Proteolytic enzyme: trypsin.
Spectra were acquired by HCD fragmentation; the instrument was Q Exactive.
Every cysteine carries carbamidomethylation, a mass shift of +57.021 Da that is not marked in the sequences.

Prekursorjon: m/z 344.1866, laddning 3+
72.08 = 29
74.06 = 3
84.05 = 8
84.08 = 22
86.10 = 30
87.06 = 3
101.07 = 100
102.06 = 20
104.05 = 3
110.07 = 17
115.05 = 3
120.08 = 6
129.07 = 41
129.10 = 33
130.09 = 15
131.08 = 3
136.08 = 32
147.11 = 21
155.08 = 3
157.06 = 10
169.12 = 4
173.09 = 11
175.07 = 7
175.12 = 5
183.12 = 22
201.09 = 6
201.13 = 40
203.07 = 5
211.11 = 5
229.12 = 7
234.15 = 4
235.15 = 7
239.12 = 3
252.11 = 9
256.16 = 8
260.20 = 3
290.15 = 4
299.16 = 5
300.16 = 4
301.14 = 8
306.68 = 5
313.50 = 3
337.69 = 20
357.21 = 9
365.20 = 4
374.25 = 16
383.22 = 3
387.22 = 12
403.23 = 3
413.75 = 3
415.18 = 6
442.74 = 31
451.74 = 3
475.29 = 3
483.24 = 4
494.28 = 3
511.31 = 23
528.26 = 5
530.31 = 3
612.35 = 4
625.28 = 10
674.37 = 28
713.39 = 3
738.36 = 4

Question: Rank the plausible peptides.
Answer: GAEVYHNLK (confidence 0.99)

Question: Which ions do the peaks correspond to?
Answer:
- y1, 147.11
- y1(2+), 74.06
- y2, 260.20
- y3, 374.25
- y4, 511.31
- y4(2+), 256.16
- y5, 674.37
- y5(2+), 337.69
- y6(2+), 387.22
- y7(2+), 451.74
- b2, 129.07
- y1-H2O, 129.10
- y1-NH3, 130.09
- y4-NH3, 494.28
- y7-H2O(2+), 442.74
- a2, 101.07
- internal AE-CO, 173.09
- internal AE, 201.09
- internal EV-CO, 201.13
- internal EV-H2O, 211.11
- internal EV, 229.12
- internal HN, 252.11
- internal YH, 301.14
- internal HNL, 365.20
- internal YHN, 415.18
- internal YHNL, 528.26
- imm V, 72.08
- imm E-H2O, 84.05
- imm K-NH3, 84.08
- imm L/I, 86.10
- imm N, 87.06
- imm E, 102.06
- imm H, 110.07
- imm Y, 136.08

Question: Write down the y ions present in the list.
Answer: y1, y2, y3, y4, y5, y6 and y7.